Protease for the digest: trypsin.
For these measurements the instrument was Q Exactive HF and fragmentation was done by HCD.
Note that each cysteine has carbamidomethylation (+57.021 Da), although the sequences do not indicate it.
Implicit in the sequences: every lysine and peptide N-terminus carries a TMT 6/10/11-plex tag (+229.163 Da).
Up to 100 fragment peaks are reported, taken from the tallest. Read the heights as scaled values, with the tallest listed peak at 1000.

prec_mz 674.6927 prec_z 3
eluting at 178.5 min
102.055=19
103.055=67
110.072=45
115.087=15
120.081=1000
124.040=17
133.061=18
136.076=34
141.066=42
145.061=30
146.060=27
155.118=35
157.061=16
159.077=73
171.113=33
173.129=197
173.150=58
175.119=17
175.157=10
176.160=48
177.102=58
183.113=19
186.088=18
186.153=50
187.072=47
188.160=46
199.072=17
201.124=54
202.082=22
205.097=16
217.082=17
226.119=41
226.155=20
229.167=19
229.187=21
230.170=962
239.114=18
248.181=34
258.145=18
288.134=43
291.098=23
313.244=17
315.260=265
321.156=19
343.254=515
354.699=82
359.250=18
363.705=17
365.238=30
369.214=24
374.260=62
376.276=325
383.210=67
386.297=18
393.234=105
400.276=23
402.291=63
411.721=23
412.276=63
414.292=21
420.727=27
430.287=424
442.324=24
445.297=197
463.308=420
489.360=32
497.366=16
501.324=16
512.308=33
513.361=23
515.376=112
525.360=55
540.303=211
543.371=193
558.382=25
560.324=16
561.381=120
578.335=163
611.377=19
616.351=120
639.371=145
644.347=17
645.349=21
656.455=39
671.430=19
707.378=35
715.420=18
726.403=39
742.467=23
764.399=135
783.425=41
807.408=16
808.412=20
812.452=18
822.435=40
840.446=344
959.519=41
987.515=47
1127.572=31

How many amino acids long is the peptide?
A total of 15 residues.

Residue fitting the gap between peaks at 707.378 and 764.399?
With a residue mass of 57.021, glycine (G) matches the gap of 57.021.

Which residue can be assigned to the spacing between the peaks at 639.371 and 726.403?
A difference of 87.032 is observed; it matches serine (S), residue mass 87.032.

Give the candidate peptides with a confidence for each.
YFVSGGFASIGEDSK
Assignment confidence: high
Other contenders: none close

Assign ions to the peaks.
120.081 immonium F
230.170 cleaved tag
463.308 y2
840.446 b6
376.276 y1
540.303 b2
173.129 int. SI-CO
445.297 y2-H2O
578.335 y3
639.371 b3
764.399 y5
393.234 b1
159.077 int. AS
177.102 int. GF-CO
201.124 int. SI
187.072 int. GE
987.515 b7
141.066 int. AS-H2O
959.519 a7
783.425 b5
822.435 b6-H2O
726.403 b4
707.378 y4
136.076 immonium Y
171.113 int. IG
512.308 a2
1127.572 b9-H2O
145.061 int. SG
365.238 a1
202.082 int. SGG
611.377 a3
102.055 immonium E
183.113 int. SI-H2O
359.250 y1-NH3
258.145 int. SIG
812.452 a6
560.324 y3-H2O
205.097 int. GF